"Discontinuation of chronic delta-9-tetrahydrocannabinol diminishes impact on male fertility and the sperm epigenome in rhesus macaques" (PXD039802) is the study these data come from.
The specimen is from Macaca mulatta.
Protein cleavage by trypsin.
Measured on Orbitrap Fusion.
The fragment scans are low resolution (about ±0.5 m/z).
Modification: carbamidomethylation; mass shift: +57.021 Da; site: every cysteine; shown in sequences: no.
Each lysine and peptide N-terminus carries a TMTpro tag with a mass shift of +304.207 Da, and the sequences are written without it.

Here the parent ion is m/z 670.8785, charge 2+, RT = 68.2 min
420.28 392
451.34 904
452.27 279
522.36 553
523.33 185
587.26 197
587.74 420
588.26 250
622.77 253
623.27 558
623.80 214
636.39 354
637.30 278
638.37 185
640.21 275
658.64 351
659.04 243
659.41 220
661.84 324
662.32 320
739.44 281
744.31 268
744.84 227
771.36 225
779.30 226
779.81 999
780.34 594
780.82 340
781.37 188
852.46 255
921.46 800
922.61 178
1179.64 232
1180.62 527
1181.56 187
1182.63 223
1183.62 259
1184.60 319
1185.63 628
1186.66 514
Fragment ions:
| m/z | ion |
|---|---|
| 921.46 | y8 |
| 420.28 | b1 +D |
| 640.21 | b3 +GY |
| 739.44 | b4 +V |
| 852.46 | b5 +L |
| 661.84 | parent-H2O^2 |
| 922.61 | y8 isotope |
Best hit: DGYVLSLNR
Chance of being right: 0.95
Also possible: none
Mods: only the fixed ones; Formula: C53[13C]7H98N14[15N]2O18; Mass error: +0.3 ppm; Matched intensity: 18%; Bond coverage: 4 of 8; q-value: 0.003; Measured neutral mass: 1339.742 Da; Order taken from the database: G2-Y3, S6-R9